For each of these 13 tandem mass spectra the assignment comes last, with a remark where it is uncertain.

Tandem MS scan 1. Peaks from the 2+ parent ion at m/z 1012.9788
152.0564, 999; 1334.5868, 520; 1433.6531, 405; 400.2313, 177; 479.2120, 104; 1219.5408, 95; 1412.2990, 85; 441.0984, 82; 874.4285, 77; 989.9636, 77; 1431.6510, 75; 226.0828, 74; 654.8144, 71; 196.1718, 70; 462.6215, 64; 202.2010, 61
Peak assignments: [(400.2313, "y(3)"), (1334.5868, "y(13)"), (1433.6531, "y(14)"), (479.2120, "internal TYDV")]
What it could be:
1) ITYDVVDEESSATSGAPQR (0.90)
Formula: C84H133N23O35

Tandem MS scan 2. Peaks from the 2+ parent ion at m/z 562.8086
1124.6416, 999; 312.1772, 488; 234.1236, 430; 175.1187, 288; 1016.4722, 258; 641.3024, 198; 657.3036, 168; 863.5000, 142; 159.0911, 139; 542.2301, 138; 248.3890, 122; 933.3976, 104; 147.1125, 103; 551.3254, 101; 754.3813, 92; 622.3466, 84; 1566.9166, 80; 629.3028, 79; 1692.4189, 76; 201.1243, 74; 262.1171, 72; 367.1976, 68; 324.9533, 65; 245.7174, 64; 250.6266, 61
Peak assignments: [(147.1125, "y(1)"), (367.1976, "y(3)"), (551.3254, "y(5)"), (622.3466, "y(6)"), (863.5000, "y(8)"), (262.1171, "b(2)"), (234.1236, "a(2)")]
What it could be:
1) NFLQALAYGK (0.99)
Formula: C53H81N13O14

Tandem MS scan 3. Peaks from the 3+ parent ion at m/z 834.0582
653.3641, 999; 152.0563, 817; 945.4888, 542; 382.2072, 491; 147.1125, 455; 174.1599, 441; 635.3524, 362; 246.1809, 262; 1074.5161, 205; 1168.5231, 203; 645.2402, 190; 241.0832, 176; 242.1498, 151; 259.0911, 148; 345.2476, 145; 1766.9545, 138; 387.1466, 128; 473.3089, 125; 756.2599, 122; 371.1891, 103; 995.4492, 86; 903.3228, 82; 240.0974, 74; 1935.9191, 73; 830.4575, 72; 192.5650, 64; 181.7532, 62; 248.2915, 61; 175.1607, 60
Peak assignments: [(147.1125, "y(1)"), (246.1809, "y(2)"), (345.2476, "y(3)"), (473.3089, "y(4)"), (830.4575, "y(7)"), (945.4888, "y(8)"), (1074.5161, "y(9)"), (653.3641, "b(7)"), (635.3524, "b(7)-H2O"), (241.0832, "internal EE-H2O"), (242.1498, "internal LQ"), (259.0911, "internal EE"), (371.1891, "internal ELQ"), (382.2072, "internal PGVQ")]
What it could be:
1) APGVQTVPSSDEEEEDDELQVVK (0.90)
Formula: C104H166N26O45

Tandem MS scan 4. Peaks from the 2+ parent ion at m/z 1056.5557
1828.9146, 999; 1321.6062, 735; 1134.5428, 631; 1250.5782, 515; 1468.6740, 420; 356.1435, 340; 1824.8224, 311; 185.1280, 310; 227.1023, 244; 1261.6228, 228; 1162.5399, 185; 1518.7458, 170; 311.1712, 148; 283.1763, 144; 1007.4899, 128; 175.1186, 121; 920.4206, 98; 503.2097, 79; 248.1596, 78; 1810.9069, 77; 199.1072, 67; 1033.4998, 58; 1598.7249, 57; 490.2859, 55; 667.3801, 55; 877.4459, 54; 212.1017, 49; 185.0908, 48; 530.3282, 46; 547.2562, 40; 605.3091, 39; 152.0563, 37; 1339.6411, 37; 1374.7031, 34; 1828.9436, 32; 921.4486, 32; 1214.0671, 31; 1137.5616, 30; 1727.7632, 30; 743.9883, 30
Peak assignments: [(248.1596, "y(2)"), (490.2859, "y(4)"), (605.3091, "y(5)"), (920.4206, "y(8)"), (1033.4998, "y(9)"), (1162.5399, "y(10)"), (1261.6228, "y(11)"), (1374.7031, "y(12)"), (1518.7458, "y(14)"), (1828.9146, "y(18)"), (185.1280, "b(2)"), (1810.9069, "y(18)-H2O"), (212.1017, "internal PGG"), (311.1712, "internal VPGG")]
What it could be:
1) IAVPGGVGSLVEIEADDIETK (0.99)
Formula: C92H154N22O34

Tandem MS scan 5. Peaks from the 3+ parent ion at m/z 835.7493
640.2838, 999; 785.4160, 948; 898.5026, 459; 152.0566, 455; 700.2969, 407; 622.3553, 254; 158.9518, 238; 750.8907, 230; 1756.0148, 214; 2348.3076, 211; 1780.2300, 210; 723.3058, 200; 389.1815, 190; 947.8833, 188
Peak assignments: [(622.3553, "y(6)"), (785.4160, "y(7)"), (898.5026, "y(8)"), (389.1815, "internal PYQ")]
What it could be:
1) LSVNSTPYQTQEC[+57.0215]VLYGSIFAK (0.60)

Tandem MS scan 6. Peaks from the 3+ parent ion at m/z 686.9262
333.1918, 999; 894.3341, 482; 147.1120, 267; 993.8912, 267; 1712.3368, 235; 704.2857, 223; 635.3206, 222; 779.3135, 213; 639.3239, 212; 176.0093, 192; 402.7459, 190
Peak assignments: [(147.1120, "y(1)"), (333.1918, "y(2)"), (779.3135, "y(6)"), (894.3341, "y(7)"), (704.2857, "b(6)")]
What it could be:
1) SRETDDDSDGSDSEDDWK (0.90)
Formula: C79H115N23O42

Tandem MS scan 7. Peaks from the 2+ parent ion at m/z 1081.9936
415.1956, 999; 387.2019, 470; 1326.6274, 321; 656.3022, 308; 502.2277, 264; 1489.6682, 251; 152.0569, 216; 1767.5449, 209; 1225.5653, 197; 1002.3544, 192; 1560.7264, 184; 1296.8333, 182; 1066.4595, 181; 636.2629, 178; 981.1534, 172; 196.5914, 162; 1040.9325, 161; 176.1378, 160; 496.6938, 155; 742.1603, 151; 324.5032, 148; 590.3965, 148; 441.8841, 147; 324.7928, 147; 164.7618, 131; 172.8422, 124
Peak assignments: [(1225.5653, "y(10)"), (1326.6274, "y(11)"), (1489.6682, "y(12)"), (1560.7264, "y(13)"), (415.1956, "b(4)"), (502.2277, "b(5)"), (656.3022, "b(7)-H2O"), (387.2019, "a(4)")]
What it could be:
1) [-17.0265]-QFGVSTAYTLESTFC[+57.0215]GFHK (0.90)
Formula: C99H139N23O30S

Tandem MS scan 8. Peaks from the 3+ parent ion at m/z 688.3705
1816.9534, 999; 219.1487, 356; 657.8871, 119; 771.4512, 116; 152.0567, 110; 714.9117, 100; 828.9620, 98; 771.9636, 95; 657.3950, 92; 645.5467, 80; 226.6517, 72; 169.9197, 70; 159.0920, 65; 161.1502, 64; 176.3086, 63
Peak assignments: [(657.3950, "y(12)²⁺"), (714.9117, "y(13)²⁺"), (771.4512, "y(14)²⁺"), (828.9620, "y(15)²⁺"), (1816.9534, "y(16)"), (219.1487, "a(2)")]
What it could be:
1) FVC[+57.0215]DLDASVLLVVDSVRR (0.90)
Formula: C90H151N25O28S

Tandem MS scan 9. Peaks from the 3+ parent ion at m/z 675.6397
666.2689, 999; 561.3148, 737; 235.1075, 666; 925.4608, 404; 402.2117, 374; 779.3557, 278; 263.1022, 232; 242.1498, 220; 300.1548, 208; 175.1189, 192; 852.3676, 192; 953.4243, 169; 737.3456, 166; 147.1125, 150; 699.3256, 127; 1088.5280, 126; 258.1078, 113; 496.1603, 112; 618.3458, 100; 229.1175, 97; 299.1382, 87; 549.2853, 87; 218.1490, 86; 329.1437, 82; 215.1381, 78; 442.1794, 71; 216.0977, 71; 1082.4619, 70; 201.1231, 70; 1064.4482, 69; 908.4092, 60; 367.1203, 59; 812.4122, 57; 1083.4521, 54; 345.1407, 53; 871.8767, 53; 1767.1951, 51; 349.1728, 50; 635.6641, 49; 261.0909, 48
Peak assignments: [(147.1125, "y(1)"), (218.1490, "y(2)"), (737.3456, "y(7)"), (852.3676, "y(8)"), (953.4243, "y(9)"), (1082.4619, "y(10)"), (242.1498, "b(2)"), (699.3256, "b(6)"), (812.4122, "b(7)"), (201.1231, "y(2)-NH3"), (1064.4482, "y(10)-H2O"), (329.1437, "internal QEA")]
What it could be:
1) LQEAQELMETDGDEFAAK (0.99)
Formula: C85H133N21O34S

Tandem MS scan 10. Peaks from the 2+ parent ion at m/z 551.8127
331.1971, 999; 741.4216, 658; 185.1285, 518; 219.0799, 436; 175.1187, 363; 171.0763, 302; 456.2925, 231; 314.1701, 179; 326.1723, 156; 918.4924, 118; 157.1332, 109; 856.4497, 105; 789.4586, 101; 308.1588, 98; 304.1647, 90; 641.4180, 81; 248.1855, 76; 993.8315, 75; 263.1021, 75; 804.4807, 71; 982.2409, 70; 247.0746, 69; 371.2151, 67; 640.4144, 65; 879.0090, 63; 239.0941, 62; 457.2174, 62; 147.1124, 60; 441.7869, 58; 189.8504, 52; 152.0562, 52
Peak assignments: [(147.1124, "y(1)"), (331.1971, "y(3)"), (789.4586, "y(7)"), (918.4924, "y(8)"), (185.1285, "b(2)"), (314.1701, "b(3)"), (157.1332, "a(2)")]
What it could be:
1) IAELTMIPSK (0.90)
Formula: C49H87N11O15S

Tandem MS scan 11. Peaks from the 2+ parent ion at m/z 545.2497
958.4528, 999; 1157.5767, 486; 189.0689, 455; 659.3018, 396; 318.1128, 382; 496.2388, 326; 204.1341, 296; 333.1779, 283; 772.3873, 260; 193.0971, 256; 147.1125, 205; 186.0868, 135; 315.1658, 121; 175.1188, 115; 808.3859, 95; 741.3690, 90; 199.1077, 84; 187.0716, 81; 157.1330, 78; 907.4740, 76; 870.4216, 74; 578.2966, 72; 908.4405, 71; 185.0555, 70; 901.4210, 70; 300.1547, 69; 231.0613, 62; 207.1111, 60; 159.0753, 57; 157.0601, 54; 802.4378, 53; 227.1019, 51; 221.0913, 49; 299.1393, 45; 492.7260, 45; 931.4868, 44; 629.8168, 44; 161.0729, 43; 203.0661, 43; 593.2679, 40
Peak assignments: [(147.1125, "y(1)"), (204.1341, "y(2)"), (333.1779, "y(3)"), (496.2388, "y(4)"), (659.3018, "y(5)"), (772.3873, "y(6)"), (901.4210, "y(7)"), (958.4528, "y(8)"), (189.0689, "b(2)"), (318.1128, "b(3)"), (315.1658, "y(3)-H2O"), (161.0729, "a(2)"), (159.0753, "internal GE-CO"), (187.0716, "internal GE"), (300.1547, "internal GEL")]
What it could be:
1) MGELYYEGK (0.99)
Formula: C49H72N10O16S

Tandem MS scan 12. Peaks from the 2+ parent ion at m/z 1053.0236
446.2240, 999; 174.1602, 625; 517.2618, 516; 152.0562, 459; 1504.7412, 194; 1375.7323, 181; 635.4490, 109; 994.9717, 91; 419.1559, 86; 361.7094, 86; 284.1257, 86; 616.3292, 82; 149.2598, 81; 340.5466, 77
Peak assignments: [(446.2240, "y(4)"), (517.2618, "y(5)"), (616.3292, "y(6)"), (1375.7323, "y(13)")]
What it could be:
1) AEEATVEGLQQGYIVAPSDK (0.90)
Formula: C91H145N23O34

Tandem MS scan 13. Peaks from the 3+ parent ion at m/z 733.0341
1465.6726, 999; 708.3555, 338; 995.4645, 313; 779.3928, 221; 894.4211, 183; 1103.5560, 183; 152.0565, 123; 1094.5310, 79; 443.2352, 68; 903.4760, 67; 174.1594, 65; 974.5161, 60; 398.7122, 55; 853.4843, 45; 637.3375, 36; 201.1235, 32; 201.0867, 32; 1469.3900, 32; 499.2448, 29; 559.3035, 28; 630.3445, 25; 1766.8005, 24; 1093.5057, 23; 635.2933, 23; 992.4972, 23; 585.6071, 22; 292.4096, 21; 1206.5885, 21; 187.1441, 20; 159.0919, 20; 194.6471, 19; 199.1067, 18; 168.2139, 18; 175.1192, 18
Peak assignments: [(708.3555, "y(6)"), (779.3928, "y(7)"), (894.4211, "y(8)"), (995.4645, "y(9)"), (1094.5310, "y(10)"), (559.3035, "b(5)"), (630.3445, "b(6)"), (903.4760, "b(9)"), (974.5161, "b(10)"), (1103.5560, "b(11)"), (443.2352, "b(9)-H2O²⁺"), (201.0867, "internal AE"), (201.1235, "internal TV")]
What it could be:
1) KETTVATTAAEVTDAPESTFK (0.90)
Formula: C94H153N23O37

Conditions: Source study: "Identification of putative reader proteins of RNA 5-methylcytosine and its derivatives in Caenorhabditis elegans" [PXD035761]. Origin (species): Caenorhabditis elegans. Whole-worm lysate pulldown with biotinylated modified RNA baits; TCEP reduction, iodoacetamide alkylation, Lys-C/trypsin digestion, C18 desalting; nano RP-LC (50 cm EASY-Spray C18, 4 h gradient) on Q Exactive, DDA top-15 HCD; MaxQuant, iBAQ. Protease: trypsin. The measurements were made on Q Exactive. Charge deconvolution was applied to those fragments whose charge was readable.